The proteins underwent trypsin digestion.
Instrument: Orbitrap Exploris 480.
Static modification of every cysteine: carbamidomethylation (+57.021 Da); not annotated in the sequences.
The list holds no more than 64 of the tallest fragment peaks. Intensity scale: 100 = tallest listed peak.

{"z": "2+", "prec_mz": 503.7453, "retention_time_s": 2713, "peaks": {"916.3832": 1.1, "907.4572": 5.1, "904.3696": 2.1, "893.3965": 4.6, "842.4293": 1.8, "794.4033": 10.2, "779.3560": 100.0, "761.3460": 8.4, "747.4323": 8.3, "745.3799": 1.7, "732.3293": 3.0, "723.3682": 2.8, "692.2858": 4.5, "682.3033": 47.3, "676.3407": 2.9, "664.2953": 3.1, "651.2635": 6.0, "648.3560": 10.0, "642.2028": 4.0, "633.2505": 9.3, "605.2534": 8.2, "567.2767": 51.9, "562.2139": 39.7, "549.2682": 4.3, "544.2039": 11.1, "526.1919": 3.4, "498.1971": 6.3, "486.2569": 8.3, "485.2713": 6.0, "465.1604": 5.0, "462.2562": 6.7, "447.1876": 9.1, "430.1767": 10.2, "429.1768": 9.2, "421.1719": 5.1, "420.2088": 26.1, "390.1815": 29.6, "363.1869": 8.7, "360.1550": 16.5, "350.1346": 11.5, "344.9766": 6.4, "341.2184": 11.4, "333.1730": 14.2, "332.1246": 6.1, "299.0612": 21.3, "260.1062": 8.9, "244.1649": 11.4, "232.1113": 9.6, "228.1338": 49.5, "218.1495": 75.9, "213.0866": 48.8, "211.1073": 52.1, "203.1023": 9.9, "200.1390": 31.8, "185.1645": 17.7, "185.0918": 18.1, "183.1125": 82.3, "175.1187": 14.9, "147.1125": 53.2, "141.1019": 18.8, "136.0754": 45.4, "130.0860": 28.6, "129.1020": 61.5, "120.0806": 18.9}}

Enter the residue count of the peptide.
It has 9 residues.

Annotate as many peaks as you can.
147.1125 -> y1, 218.1495 -> y2, 333.1730 -> y3, 420.2088 -> y4, 567.2767 -> y5, 682.3033 -> y6, 779.3560 -> y7, 390.1815 -> y7++, 893.3965 -> y8, 228.1338 -> b2, 129.1020 -> y1-H2O, 130.0860 -> y1-NH3, 549.2682 -> y5-H2O, 664.2953 -> y6-H2O, 761.3460 -> y7-H2O, 211.1073 -> b2-NH3, 200.1390 -> a2, 185.0918 -> PD-CO internal, 213.0866 -> PD internal, 332.1246 -> DFS-H2O internal, 350.1346 -> DFS internal, 360.1550 -> PDF internal, 421.1719 -> FSDA internal, 447.1876 -> PDFS internal, 465.1604 -> DFSD internal, 562.2139 -> PDFSD internal, 633.2505 -> PDFSDA internal, 120.0806 -> immonium F

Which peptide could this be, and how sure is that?
LNPDFSDAK
Confidence: very strong, 99%

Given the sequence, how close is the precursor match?
The calculated m/z equals 503.7456; accordingly, the error equals -0.7 ppm.

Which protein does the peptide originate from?
Protein arginine N-methyltransferase 9 (PRMT9, Q6P2P2, Homo sapiens), residues 130 to 138.

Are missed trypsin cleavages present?
None were missed.